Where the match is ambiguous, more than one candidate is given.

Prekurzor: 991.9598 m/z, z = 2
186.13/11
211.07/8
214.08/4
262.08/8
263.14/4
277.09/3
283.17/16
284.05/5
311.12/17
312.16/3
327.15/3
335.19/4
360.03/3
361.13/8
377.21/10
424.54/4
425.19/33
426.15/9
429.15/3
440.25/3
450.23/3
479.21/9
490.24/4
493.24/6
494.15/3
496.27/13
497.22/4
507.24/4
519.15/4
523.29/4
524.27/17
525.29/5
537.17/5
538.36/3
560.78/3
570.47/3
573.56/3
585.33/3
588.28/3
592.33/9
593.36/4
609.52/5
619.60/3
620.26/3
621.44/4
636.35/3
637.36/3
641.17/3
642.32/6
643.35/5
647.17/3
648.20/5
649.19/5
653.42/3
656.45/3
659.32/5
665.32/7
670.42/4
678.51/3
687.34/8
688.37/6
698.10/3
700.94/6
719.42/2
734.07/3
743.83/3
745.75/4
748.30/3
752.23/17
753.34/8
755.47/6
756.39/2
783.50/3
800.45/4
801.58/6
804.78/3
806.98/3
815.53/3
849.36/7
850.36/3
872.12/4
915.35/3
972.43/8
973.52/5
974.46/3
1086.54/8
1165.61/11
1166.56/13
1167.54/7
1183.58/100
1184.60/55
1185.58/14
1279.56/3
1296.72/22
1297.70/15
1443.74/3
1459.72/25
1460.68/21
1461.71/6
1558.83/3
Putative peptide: YFNVYLPNGYSQSDTSK, secure, 99%
Chemical formula: C90H127N21O30
Monoisotopic mass: 1981.9058 Da
Precursor error: -0.4 ppm
Share of listed intensity explained: 63%
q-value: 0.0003
Protein's organism: Ruminiclostridium cellulolyticum
Neutral mass: 1981.905 Da
What each peak is: 1183.58 -> y_11 | 1184.60 -> y_11+i | 425.19 -> b_3 | 1459.72 -> y_13 | 1296.72 -> y_12 | 1460.68 -> y_13+i | 311.12 -> b_2 | 524.27 -> b_4 | 752.23 -> y_7 | 283.17 -> a_2 | 1297.70 -> y_12+i | 1166.56 -> y_11-NH3 | 496.27 -> a_4 | 1165.61 -> y_11-H2O | 592.33 -> y_11(2+) | 426.15 -> b_3+i | 753.34 -> y_7+i | 687.34 -> b_5 | 1086.54 -> y_10 | 972.43 -> y_9 | 665.32 -> y_6 | 1167.54 -> y_11-NH3+i | 537.17 -> y_5 | 525.29 -> b_4+i | 659.32 -> a_5 | 973.52 -> y_9+i | 670.42 -> b_5-NH3 | 800.45 -> b_6 | 507.24 -> b_4-NH3 | 335.19 -> y_3 | 450.23 -> y_4 | 915.35 -> y_8 | 1279.56 -> y_12-NH3 | 1558.83 -> y_14 | 783.50 -> b_6-NH3

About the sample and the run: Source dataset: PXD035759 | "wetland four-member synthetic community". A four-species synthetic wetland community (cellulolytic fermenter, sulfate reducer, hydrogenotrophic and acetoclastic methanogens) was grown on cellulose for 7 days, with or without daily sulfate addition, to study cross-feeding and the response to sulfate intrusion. Experimental condition: organism: Ruminiclostridium cellulolyticum + Desulfovibrio vulgaris + Methanospirillum hungatei + Methanosaeta concilii; strain: H10 + Hildenborough + JF-1 + GP6; material: cells (quad-culture cell pellet); medium: modified VM medium with 10 g/L cellulose. Digestion protease: trypsin. The instrument was LTQ Orbitrap Elite, and the fragmentation method was HCD. Expect fragment mass errors of up to 0.5 m/z.